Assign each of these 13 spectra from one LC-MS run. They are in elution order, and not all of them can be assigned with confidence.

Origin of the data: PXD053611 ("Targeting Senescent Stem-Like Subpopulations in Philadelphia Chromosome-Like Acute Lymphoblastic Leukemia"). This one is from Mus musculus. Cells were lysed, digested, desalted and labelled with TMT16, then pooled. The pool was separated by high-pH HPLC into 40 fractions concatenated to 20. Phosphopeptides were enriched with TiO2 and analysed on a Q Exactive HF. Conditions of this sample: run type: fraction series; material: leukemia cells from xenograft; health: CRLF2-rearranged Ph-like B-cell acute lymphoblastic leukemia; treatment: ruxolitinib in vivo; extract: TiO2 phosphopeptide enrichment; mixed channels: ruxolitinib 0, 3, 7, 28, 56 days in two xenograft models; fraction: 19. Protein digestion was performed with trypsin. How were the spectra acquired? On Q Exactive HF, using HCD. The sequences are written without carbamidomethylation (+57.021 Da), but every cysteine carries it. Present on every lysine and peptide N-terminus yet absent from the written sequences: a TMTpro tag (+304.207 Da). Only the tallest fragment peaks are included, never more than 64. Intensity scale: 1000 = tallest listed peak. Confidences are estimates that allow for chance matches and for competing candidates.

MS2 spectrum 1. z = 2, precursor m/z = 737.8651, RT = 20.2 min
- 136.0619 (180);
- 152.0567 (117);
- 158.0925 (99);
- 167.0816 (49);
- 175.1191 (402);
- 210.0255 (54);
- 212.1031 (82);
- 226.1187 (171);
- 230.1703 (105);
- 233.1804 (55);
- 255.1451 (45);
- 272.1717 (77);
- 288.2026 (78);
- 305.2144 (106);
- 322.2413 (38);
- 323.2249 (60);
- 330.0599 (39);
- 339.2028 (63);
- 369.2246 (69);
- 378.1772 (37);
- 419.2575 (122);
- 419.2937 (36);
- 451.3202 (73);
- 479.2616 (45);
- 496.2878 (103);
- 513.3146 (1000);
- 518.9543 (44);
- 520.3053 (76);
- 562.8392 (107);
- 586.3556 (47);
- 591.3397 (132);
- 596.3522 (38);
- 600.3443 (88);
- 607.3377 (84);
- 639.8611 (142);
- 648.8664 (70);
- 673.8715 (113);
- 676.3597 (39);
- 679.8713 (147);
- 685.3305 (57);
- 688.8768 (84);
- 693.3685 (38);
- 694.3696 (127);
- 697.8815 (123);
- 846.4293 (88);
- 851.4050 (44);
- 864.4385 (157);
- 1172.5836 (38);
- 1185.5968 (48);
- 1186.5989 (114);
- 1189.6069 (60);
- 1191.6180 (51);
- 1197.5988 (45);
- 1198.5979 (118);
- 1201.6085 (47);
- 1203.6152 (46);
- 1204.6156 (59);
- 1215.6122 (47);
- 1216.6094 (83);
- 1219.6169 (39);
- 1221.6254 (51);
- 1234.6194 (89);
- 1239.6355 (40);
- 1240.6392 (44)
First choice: NTSSST[Phospho]PQLR (0.95)
What each peak is: y1-NH3 158.0925; y1 175.1191; y2 288.2026; whole tag 305.2144; int. PQL 339.2028; b1 419.2575; y4-NH3 496.2878; y4 513.3146; b2 520.3053; y5-H3PO4 596.3522; b3 607.3377; b4-H2O 676.3597; precursor-H3PO4 2+ 688.8768; b4 694.3696; b6-H3PO4 864.4385

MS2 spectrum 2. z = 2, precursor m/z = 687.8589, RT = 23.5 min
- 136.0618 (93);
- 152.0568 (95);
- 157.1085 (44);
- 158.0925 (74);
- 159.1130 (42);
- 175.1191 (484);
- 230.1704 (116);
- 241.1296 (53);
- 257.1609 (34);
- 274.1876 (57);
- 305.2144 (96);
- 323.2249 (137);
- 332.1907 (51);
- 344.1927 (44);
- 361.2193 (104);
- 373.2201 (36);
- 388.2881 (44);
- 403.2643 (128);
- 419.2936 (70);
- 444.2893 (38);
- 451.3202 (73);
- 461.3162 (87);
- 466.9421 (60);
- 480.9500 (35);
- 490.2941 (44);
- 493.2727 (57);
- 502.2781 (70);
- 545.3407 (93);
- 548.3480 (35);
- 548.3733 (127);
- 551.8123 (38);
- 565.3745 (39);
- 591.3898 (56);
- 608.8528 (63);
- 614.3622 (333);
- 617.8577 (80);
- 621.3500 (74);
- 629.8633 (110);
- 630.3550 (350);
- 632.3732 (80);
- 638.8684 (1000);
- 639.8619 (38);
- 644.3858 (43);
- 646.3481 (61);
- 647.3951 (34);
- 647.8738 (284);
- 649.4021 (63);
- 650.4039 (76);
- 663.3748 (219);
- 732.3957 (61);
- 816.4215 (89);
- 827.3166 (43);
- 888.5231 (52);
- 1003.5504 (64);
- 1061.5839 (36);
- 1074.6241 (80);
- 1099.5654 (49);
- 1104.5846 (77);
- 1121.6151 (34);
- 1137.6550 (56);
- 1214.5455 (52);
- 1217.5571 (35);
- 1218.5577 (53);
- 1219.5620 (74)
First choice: RSDS[Phospho]AISVR (0.99)
What each peak is: y1-H2O 157.1085; y1-NH3 158.0925; y1 175.1191; y2-NH3 257.1609; y2 274.1876; whole tag 305.2144; y3-NH3 344.1927; y3 361.2193; b1 461.3162; b7-H3PO4 2+ 502.2781; y5 545.3407; b2 548.3480; b8-H3PO4 2+ 551.8123; y6-H3PO4 614.3622; precursor-H3PO4 2+ 638.8684; b3-NH3 646.3481; b3 663.3748; b4-H3PO4 732.3957; y8-H3PO4 816.4215; b7-H3PO4 1003.5504

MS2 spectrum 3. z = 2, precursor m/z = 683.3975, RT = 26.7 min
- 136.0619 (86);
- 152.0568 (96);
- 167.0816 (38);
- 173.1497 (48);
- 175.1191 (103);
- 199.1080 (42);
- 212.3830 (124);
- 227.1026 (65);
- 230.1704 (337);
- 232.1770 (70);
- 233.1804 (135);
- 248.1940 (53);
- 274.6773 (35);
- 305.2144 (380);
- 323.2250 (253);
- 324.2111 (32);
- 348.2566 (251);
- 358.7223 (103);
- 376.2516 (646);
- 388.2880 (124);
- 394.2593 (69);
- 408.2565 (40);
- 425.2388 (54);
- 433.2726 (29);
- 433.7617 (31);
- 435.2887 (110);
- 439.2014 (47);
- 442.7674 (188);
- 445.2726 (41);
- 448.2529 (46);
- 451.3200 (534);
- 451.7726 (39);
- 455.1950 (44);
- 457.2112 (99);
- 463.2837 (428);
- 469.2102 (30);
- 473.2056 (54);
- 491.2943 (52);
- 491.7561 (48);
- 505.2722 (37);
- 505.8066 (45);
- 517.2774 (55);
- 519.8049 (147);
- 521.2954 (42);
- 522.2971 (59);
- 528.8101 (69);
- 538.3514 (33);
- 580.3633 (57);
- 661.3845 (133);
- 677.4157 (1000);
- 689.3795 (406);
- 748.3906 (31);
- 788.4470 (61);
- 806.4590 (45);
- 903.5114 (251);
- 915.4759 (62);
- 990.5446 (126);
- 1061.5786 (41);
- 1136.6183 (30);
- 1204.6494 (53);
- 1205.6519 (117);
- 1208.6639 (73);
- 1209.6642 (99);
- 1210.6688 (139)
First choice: ASPEPEK (0.99)
What each peak is: int. PE-CO 199.1080; int. PE 227.1026; whole tag 305.2144; a1 348.2566; b1 376.2516; a2 435.2887; b2-H2O 445.2726; y1 451.3200; b2 463.2837; y2 580.3633; a4 661.3845; y3 677.4157; b4 689.3795; y4-H2O 788.4470; y4 806.4590; y5 903.5114; b6 915.4759; y6 990.5446

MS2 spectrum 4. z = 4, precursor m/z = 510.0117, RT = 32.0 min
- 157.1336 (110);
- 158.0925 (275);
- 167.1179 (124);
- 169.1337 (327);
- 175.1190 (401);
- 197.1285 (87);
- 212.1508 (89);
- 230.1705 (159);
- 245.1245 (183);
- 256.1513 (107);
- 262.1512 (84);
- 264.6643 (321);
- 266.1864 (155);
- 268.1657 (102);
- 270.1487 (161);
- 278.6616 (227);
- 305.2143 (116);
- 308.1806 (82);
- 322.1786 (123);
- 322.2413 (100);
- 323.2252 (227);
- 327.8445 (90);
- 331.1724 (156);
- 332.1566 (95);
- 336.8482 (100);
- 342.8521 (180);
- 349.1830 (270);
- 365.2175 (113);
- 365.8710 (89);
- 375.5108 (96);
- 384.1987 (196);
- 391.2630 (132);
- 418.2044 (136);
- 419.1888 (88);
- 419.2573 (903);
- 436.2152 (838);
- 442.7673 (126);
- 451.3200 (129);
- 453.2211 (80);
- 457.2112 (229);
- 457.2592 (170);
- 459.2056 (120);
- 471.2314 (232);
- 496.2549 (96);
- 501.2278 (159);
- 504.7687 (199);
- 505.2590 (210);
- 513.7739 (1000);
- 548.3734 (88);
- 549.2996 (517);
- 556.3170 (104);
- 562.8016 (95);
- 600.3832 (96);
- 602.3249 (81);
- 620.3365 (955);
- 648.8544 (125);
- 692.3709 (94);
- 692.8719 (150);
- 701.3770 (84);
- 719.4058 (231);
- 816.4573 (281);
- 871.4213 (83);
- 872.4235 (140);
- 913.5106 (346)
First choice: NHSGSRT[Phospho]PPVALSSSR (0.75); or NHSGS[Phospho]RTPPVALSSSR (0.20)
What each peak is for the first candidate: y1-NH3 158.0925; int. PV-CO 169.1337; y1 175.1190; int. PV 197.1285; y2-NH3 245.1245; y2 262.1512; int. PVA 268.1657; b2-NH3 2+ 270.1487; b2 2+ 278.6616; whole tag 305.2143; b3 2+ 322.1786; y3-H2O 331.1724; y3-NH3 332.1566; y3 349.1830; int. PPVA 365.2175; b7 3+ 375.5108; a1 391.2630; y4-H2O 418.2044; y4-NH3 419.1888; b1 419.2573; y4 436.2152; y9 2+ 457.2592; b7-H3PO4 2+ 513.7739; y5 549.2996; b2 556.3170; y6-H2O 602.3249; y6 620.3365; y13-H3PO4 2+ 648.8544; y14-H3PO4 2+ 692.3709; y14-H3PO4 2+ M+1 692.8719; y7 719.4058; y8 816.4573; y9 913.5106

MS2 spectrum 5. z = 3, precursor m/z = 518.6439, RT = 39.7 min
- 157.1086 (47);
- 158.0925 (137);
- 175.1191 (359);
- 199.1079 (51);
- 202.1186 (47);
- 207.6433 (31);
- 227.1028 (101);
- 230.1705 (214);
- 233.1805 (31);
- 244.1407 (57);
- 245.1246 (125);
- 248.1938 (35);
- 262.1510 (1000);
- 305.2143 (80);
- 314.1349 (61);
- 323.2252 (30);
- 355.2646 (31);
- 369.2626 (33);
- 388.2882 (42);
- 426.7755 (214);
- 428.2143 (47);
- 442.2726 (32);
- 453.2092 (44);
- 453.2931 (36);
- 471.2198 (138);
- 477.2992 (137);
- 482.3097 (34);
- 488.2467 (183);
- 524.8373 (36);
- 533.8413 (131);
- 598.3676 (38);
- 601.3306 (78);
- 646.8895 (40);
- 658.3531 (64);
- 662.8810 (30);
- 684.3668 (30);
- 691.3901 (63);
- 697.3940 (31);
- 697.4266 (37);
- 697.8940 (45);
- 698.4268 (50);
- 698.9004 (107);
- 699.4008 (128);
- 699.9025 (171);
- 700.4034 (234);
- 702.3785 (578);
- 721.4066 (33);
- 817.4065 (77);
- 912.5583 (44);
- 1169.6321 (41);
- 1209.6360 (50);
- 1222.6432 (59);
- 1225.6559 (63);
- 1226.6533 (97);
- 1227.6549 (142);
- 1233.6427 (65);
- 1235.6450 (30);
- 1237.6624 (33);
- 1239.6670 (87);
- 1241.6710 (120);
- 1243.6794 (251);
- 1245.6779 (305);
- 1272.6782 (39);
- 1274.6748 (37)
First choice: KDTLPESR (0.99)
What each peak is: y1-H2O 157.1086; y1-NH3 158.0925; y1 175.1191; int. PE-CO 199.1079; int. PE 227.1028; y2-H2O 244.1407; y2-NH3 245.1246; y2 262.1510; whole tag 305.2143; int. PES 314.1349; b1 2+ 369.2626; b2 2+ 426.7755; y4-NH3 471.2198; b3 2+ 477.2992; y4 488.2467; b4-H2O 2+ 524.8373; b4 2+ 533.8413; y5 601.3306; b6 2+ 646.8895; y6-H2O 684.3668; y6 702.3785; y7 817.4065

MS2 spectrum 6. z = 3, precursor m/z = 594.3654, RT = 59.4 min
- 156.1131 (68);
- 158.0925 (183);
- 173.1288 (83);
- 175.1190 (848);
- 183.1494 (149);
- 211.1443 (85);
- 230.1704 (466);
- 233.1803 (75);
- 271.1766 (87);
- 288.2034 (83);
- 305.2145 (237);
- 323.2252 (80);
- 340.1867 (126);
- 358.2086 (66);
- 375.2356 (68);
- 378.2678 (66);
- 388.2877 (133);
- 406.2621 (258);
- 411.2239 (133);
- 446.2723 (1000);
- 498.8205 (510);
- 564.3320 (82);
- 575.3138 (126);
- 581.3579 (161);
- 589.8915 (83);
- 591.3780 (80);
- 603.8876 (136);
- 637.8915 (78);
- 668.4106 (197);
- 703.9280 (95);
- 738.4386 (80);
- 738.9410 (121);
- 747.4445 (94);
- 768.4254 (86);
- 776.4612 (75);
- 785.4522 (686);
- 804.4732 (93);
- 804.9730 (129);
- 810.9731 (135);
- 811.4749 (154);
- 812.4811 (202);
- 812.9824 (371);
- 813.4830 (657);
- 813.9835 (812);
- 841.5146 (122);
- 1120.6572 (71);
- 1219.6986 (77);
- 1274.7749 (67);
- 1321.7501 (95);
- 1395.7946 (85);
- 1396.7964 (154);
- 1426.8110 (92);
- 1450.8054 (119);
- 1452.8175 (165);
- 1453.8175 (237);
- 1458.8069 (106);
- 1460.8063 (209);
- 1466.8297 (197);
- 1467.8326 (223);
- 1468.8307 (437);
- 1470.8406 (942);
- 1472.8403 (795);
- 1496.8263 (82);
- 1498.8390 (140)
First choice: TTGKPIEASIR (0.99)
What each peak is: y1-NH3 158.0925; y1 175.1190; y2-NH3 271.1766; y2 288.2034; whole tag 305.2145; int. PIE 340.1867; y3-NH3 358.2086; y3 375.2356; a1 378.2678; b1 406.2621; int. PIEA 411.2239; y4 446.2723; b4 2+ 498.8205; b3 564.3320; y5 575.3138; int. TGK 591.3780; b6 2+ 603.8876; y9 2+ 637.8915; b7 2+ 668.4106; b8 2+ 703.9280; b9-H2O 2+ 738.4386; b9-H2O 2+ M+1 738.9410; b9 2+ 747.4445; y7-NH3 768.4254; y7 785.4522; y9 1274.7749

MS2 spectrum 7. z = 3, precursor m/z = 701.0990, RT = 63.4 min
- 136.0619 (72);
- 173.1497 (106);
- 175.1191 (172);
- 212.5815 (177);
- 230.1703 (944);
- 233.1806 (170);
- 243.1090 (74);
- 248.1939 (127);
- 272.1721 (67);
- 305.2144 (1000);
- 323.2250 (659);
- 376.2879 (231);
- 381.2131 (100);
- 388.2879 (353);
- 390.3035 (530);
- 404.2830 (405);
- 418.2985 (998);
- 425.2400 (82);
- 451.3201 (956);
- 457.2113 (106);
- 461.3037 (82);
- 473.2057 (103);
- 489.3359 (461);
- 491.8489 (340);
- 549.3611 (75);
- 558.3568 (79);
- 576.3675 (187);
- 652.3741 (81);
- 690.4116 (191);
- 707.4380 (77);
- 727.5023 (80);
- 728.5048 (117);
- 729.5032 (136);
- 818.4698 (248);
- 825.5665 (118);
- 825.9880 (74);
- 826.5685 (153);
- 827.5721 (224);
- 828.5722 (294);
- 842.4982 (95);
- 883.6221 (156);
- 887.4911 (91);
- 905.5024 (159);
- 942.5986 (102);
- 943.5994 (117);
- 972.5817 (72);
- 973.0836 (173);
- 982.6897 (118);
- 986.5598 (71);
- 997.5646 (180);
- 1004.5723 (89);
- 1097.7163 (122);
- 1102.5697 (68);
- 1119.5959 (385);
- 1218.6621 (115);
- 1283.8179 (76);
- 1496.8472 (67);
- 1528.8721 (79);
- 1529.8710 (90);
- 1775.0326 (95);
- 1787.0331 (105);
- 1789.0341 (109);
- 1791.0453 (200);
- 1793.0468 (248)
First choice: IASNQSVDVKK (0.99)
What each peak is: int. NQ 243.1090; whole tag 305.2144; a1 390.3035; b1 418.2985; y1 451.3201; b2 489.3359; y3 2+ 491.8489; y4 2+ 549.3611; b3-H2O 558.3568; b3 576.3675; b4 690.4116; b5 818.4698; b10 2+ 825.9880; y10 2+ 842.4982; y2 883.6221; b6-H2O 887.4911; b6 905.5024; y3 982.6897; b7-H2O 986.5598; b7 1004.5723; y4 1097.7163; b8-NH3 1102.5697; b8 1119.5959; b9 1218.6621; y6 1283.8179

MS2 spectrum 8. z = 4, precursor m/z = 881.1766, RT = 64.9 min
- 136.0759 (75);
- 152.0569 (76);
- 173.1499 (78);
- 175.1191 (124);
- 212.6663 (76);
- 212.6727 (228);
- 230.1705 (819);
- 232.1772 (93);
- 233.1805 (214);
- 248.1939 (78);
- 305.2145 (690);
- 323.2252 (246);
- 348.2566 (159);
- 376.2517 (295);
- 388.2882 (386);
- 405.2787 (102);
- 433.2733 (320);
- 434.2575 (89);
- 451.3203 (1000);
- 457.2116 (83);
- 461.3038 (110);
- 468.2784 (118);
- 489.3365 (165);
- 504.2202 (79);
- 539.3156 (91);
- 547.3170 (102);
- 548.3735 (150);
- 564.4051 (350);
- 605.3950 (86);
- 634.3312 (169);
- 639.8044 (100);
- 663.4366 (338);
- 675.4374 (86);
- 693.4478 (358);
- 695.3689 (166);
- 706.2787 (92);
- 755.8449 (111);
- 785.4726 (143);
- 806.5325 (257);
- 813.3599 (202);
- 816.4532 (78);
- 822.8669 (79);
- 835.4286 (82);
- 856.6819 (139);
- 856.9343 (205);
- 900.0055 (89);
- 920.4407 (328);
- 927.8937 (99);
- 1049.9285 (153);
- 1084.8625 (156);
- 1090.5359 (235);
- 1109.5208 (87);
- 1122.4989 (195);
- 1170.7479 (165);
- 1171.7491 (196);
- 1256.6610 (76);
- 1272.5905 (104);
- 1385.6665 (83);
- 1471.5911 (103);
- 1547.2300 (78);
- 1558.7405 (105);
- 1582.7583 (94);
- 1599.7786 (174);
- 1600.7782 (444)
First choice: QNGSNDSDRYS[Phospho]DNDEDSKIELK (0.98)
What each peak is: Imm-Y 136.0759; whole tag 305.2145; a1 405.2787; b1 433.2733; y1 451.3203; b2 547.3170; y2 564.4051; b9 2+ 639.8044; y6 2+ 663.4366; y3-H2O 675.4374; y3 693.4478; b11-H3PO4 2+ 755.8449; y8 2+ 785.4726; y4 806.5325; b12-H3PO4 2+ 813.3599; precursor-H3PO4 4+ 856.6819; precursor-H3PO4 4+ M+1 856.9343; y10 2+ 900.0055; b6 920.4407; b14-H3PO4 2+ 927.8937; b16-H3PO4 2+ 1049.9285; b8 1122.4989

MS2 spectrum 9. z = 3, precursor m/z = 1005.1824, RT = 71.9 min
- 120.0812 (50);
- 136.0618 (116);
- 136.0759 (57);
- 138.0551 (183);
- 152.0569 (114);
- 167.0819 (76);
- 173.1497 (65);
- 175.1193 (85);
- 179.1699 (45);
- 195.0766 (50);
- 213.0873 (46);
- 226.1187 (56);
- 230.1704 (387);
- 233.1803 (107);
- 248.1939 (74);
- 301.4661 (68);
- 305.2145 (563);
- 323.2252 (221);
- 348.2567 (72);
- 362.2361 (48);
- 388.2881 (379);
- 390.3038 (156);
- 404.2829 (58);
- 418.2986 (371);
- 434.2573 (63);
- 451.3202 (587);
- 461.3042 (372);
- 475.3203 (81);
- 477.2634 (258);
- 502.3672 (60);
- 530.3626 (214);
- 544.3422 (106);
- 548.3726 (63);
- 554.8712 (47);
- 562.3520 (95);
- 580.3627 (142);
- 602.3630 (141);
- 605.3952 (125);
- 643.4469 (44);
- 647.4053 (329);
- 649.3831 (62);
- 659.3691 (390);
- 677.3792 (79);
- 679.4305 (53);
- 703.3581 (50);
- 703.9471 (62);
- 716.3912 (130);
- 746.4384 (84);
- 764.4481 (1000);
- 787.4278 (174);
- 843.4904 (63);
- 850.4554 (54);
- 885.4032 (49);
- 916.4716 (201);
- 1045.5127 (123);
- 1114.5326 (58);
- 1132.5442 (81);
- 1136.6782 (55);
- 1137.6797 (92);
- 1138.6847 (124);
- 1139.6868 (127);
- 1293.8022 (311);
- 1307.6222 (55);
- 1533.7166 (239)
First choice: LGS[Phospho]DGAEESM[Oxidation]ETLPKPSEK (0.99)
What each peak is: whole tag 305.2145; a1 390.3038; b1 418.2986; y1 451.3202; b2 475.3203; int. PK-CO 502.3672; int. PK 530.3626; b3-H3PO4 544.3422; y2-H2O 562.3520; y2 580.3627; int. LPK 643.4469; y6 2+ 647.4053; y3-H2O 649.3831; b4-H3PO4 659.3691; y7 2+ 703.9471; b5-H3PO4 716.3912; y4-H2O 746.4384; y4 764.4481; b6-H3PO4 787.4278; int. PKPSE 843.4904; b6 885.4032; b7-H3PO4 916.4716; b8-H3PO4 1045.5127; b9-H3PO4 1132.5442; y6 1293.8022

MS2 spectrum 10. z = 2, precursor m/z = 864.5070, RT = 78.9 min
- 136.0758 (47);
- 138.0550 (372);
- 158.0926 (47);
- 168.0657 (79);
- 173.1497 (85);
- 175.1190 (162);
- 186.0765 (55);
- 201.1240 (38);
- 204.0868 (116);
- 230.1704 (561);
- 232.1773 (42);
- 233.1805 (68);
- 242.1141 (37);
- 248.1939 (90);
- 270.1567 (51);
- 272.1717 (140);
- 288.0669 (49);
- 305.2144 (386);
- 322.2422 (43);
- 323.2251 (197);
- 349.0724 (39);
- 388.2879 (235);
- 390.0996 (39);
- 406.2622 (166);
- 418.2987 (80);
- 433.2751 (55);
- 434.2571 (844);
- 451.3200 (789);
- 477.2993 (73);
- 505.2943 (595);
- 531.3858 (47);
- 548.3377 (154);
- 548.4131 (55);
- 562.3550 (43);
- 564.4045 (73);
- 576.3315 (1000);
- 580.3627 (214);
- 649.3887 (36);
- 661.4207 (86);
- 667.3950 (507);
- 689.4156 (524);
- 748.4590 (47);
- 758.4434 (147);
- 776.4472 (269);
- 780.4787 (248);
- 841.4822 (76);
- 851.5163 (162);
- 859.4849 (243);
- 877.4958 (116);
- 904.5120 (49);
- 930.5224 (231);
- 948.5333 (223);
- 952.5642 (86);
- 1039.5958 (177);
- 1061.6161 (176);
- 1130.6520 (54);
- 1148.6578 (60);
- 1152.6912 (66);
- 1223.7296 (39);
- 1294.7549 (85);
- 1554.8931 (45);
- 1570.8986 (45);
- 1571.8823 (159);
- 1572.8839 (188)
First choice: EAALSTALSEK (0.99)
What each peak is: int. LS 201.1240; whole tag 305.2144; a1 406.2622; b1 434.2571; y1 451.3200; a2 477.2993; b2 505.2943; a3 548.3377; y2-H2O 562.3550; b3 576.3315; y2 580.3627; y3-H2O 649.3887; a4 661.4207; y3 667.3950; b4 689.4156; b5-H2O 758.4434; b5 776.4472; y4 780.4787; y5 851.5163; b6-H2O 859.4849; b6 877.4958; b7-H2O 930.5224; b7 948.5333; y6 952.5642; y7 1039.5958; b8 1061.6161; b9 1148.6578; y10 1294.7549

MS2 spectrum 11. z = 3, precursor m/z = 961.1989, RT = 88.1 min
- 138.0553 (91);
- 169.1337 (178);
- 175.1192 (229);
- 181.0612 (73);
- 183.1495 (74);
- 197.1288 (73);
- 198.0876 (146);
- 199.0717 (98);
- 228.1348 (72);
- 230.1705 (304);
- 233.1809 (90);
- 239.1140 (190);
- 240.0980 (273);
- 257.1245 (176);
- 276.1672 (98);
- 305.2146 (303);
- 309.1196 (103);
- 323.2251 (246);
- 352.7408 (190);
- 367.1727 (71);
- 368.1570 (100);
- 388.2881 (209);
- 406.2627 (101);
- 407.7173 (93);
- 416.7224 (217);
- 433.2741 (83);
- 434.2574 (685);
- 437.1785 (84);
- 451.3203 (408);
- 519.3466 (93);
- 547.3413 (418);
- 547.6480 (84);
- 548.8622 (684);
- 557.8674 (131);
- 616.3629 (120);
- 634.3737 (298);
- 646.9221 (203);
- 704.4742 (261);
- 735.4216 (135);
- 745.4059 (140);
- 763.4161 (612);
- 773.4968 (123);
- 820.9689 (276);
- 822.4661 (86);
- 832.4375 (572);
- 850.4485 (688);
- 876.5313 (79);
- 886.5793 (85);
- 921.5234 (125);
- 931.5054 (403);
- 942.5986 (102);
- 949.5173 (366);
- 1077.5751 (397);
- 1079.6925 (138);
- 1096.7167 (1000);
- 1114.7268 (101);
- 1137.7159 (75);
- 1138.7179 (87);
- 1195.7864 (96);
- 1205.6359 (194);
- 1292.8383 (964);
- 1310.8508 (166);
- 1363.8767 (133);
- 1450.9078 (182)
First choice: ELSESVQQQSAPVPLIS[Phospho]PKR (0.99)
What each peak is: int. PV-CO 169.1337; y1 175.1192; int. PV 197.1288; int. VQ 228.1348; int. QQ 257.1245; whole tag 305.2146; y3 2+ 352.7408; a1 406.2627; b1 434.2574; a2 519.3466; b2 547.3413; y7-H3PO4 2+ 548.8622; b3-H2O 616.3629; b3 634.3737; y9-H3PO4 2+ 646.9221; y3 704.4742; a4 735.4216; b4-H2O 745.4059; b4 763.4161; y4-H3PO4 773.4968; b5-H2O 832.4375; b5 850.4485; y5-H3PO4 886.5793; a6 921.5234; b6-H2O 931.5054; b6 949.5173; b7 1077.5751; y7-H3PO4 1096.7167; y8-H3PO4 1195.7864; b8 1205.6359; y9-H3PO4 1292.8383; y10-H3PO4 1363.8767; y11-H3PO4 1450.9078

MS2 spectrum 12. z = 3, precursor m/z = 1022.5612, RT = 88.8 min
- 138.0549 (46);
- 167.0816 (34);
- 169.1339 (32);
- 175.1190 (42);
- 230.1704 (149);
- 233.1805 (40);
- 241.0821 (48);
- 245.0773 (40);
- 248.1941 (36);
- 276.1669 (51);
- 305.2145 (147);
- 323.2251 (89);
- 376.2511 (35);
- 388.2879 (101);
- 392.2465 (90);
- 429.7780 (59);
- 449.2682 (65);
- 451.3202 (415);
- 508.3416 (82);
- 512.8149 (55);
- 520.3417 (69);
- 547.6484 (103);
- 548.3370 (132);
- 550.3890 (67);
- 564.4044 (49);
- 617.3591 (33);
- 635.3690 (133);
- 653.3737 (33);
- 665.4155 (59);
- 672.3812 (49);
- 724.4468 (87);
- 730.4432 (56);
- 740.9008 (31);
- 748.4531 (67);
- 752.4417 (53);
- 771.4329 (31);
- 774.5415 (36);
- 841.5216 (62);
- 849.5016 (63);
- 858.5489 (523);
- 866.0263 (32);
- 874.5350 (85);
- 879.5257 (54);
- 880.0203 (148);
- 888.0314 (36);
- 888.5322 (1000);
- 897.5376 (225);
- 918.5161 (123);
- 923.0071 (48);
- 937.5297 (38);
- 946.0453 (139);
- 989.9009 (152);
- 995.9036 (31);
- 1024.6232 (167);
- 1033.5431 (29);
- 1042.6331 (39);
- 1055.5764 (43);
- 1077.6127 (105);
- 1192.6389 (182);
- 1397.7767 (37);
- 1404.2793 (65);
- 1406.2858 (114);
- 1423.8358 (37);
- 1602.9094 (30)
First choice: SGVSITIDDPVRTAQVPS[Phospho]PPRGK (0.99)
What each peak is: whole tag 305.2145; b1 392.2465; y5 2+ 429.7780; b2 449.2682; y1 451.3202; y2 508.3416; y7-H3PO4 2+ 512.8149; a3 520.3417; b3 548.3370; b4-H2O 617.3591; b4 635.3690; int. PVRTAQ 653.3737; b5-H2O 730.4432; b5 748.4531; y5-NH3 841.5216; b6 849.5016; y5 858.5489; y14-H3PO4 2+ 888.5322; b15 2+ 923.0071; y14 2+ 937.5297; y15-H3PO4 2+ 946.0453; precursor-H3PO4 3+ 989.9009; y7-H3PO4 1024.6232; b18-H3PO4 2+ 1055.5764; b8 1077.6127; b9 1192.6389; y11-H3PO4 1423.8358

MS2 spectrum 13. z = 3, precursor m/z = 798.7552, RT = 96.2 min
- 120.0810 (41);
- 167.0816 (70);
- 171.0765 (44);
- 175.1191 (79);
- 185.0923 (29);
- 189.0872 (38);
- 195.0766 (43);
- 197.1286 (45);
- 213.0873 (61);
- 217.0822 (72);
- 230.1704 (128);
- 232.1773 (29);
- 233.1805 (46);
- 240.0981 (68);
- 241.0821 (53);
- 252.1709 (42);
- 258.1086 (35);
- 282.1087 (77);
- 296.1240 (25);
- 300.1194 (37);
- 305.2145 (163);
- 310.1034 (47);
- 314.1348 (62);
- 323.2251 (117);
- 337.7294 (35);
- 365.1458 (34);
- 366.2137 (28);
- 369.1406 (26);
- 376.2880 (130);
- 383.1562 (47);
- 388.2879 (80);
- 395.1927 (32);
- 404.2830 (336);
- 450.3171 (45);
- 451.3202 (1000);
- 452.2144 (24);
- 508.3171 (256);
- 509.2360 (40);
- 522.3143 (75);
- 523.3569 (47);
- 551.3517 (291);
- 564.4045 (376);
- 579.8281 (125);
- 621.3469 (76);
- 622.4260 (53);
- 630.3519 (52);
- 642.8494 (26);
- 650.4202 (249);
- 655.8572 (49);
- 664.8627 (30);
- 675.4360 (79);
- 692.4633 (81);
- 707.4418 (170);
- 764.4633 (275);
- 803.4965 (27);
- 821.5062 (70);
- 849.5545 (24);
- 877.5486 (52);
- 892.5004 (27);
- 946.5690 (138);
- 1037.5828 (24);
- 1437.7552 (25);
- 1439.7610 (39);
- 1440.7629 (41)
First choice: VFVGGLS[Phospho]PDTSEEQIK (0.99)
What each peak is: Imm-F 120.0810; int. TS-H2O 171.0765; int. PD-CO 185.0923; int. TS 189.0872; int. PD 213.0873; int. DT 217.0822; int. EQ-H2O 240.0981; int. EQ 258.1086; int. PDT-H2O 296.1240; whole tag 305.2145; int. PDT 314.1348; a1 376.2880; b1 404.2830; y1 451.3202; a2 523.3569; b2 551.3517; y2 564.4045; a3 622.4260; b3 650.4202; y3-NH3 675.4360; y3 692.4633; b4 707.4418; b5 764.4633; y4-H2O 803.4965; y4 821.5062; a6 849.5545; b6 877.5486; b7-H3PO4 946.5690; y6 1037.5828